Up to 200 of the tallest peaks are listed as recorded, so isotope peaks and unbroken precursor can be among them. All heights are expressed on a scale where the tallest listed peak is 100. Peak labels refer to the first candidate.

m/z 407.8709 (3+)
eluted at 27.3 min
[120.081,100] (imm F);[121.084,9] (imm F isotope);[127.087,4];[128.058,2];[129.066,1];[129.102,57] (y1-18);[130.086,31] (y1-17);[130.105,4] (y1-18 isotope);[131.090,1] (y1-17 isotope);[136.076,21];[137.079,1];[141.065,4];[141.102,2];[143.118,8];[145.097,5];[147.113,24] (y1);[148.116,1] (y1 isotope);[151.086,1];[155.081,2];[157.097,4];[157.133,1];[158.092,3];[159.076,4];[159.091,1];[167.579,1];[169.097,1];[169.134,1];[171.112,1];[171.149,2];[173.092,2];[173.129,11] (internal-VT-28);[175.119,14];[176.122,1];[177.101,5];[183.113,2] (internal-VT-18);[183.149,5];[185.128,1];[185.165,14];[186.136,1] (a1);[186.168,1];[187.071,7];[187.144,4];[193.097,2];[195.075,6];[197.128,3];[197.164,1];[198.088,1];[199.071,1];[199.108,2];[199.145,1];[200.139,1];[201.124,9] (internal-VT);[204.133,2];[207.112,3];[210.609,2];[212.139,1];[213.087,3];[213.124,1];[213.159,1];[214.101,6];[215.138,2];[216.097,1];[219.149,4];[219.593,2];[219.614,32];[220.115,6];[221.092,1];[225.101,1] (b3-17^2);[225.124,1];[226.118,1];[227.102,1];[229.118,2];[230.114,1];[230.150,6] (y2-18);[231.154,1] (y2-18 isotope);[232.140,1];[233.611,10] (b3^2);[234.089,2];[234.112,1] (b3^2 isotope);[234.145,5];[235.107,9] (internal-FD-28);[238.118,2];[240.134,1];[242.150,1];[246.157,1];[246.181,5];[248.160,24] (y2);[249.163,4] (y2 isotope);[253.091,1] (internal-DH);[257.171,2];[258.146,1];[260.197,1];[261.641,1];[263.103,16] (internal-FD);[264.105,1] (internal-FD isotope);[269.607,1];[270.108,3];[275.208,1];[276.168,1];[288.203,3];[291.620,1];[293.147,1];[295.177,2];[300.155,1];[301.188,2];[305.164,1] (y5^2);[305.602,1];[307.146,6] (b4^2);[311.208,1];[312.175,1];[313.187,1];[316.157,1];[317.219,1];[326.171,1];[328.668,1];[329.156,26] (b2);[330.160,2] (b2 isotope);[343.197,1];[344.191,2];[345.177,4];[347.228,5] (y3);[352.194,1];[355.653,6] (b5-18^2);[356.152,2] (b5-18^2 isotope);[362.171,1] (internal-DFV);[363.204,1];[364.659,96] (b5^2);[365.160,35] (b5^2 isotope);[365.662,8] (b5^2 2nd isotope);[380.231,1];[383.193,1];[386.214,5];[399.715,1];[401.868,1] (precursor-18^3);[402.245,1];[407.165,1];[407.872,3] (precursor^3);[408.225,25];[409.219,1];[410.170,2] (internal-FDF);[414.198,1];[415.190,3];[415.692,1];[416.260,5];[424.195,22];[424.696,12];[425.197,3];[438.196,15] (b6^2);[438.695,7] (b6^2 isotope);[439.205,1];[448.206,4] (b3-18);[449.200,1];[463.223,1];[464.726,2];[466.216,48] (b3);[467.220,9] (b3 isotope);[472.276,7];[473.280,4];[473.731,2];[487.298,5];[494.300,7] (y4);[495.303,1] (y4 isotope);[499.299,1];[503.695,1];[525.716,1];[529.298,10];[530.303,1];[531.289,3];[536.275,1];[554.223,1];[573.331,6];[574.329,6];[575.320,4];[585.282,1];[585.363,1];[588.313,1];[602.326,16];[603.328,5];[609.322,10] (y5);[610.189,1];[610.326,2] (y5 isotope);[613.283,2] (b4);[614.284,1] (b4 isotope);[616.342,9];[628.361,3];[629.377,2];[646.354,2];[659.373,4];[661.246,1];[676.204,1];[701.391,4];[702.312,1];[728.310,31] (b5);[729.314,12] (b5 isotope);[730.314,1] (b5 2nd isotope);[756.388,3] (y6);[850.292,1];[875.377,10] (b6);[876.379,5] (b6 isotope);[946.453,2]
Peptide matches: {"[+57.0215]-RDHFDFVTK": "60%", "RD[+57.0215]HFDFVTK": "10%", "something else": "30%"}
Measured neutral mass: 1220.591 Da

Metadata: Proteins were cut into peptides with trypsin. Fragment spectra were generated by HCD and measured on Q Exactive Plus.